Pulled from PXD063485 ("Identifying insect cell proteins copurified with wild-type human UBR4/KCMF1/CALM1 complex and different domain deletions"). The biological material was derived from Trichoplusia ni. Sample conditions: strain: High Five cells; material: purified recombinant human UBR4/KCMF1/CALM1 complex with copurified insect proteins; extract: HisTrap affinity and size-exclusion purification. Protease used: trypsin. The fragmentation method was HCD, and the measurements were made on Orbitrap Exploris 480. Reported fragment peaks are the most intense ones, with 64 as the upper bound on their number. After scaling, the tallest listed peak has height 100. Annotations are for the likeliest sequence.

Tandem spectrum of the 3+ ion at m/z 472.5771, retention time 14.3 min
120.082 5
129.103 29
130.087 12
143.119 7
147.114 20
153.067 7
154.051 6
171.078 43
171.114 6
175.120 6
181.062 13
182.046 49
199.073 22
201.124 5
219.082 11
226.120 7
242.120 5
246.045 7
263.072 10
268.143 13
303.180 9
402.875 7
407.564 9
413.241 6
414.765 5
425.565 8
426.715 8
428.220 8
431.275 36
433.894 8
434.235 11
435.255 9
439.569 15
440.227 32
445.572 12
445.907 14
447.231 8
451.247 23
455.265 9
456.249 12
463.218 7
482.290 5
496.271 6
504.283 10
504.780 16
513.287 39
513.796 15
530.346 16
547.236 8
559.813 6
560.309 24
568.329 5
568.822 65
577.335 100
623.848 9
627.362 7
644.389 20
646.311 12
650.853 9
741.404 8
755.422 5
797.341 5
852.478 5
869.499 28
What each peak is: 147.11 (y1), 431.28 (y3), 530.35 (y4), 644.39 (y5), 869.50 (y7), 435.26 (y7++), 577.34 (y9++), 650.85 (y10++), 434.24 (y10+++), 263.07 (b2), 547.24 (b4), 129.10 (y1-H2O), 130.09 (y1-NH3), 627.36 (y5-NH3), 755.42 (y6-NH3), 852.48 (y7-NH3), 568.82 (y9-NH3++), 199.07 (b2-CH4SO), 451.25 (p-CH4SO+++)
Proposed peptide: DM[Oxidation]QRPQNVQRK (near certain)
PTMs: oxidation on M2
Monoisotopic mass: 1414.7099 Da
Error: -0.3 ppm
Matched intensity: 45%
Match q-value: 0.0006
Protein's organism: Trichoplusia ni
Measured neutral mass: 1414.709 Da
Order taken from the database: Q3-R4, P5-Q6, Q9-R10